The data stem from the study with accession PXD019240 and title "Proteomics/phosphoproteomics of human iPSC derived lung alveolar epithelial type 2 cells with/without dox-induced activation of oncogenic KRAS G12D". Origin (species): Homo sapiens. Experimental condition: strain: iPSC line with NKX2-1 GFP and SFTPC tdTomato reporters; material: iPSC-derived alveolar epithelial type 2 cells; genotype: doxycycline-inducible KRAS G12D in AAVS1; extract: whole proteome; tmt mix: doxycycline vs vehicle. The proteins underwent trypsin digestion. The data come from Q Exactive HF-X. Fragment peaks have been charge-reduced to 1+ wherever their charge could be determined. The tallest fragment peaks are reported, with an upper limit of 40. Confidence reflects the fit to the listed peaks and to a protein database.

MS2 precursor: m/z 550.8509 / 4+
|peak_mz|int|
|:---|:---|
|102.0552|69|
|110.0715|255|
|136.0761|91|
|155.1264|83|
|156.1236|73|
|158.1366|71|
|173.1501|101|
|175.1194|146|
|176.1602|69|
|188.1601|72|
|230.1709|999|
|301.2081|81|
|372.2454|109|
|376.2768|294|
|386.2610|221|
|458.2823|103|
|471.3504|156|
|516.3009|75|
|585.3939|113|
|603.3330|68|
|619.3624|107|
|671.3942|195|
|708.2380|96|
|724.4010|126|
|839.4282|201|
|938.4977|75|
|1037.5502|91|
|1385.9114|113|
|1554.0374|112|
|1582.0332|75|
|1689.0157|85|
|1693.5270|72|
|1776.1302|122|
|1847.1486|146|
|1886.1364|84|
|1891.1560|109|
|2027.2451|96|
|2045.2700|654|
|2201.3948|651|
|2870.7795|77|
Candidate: [TMT6plex]-LDVK[TMT6plex]K[TMT6plex]NPVQDK[TMT6plex] (90%)
Molecular formula: C88[13C]16H178N20[15N]4O26; Calculated mass: 2199.3762 Da; Precursor mass error: -0.8 ppm; Explained intensity: 28%; Bonds covered: 4 of 10; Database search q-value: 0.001; Species: Homo sapiens; Neutral mass: 2199.374 Da; Order taken from the database: L1-D2, V3-N6, P7-V8, Q9-D10
Ion assignments:
cleaved tag	230.1709
y1	376.2768
b2	458.2823
y3	619.3624
b6	1385.9114
a8	1554.0374
b8	1582.0332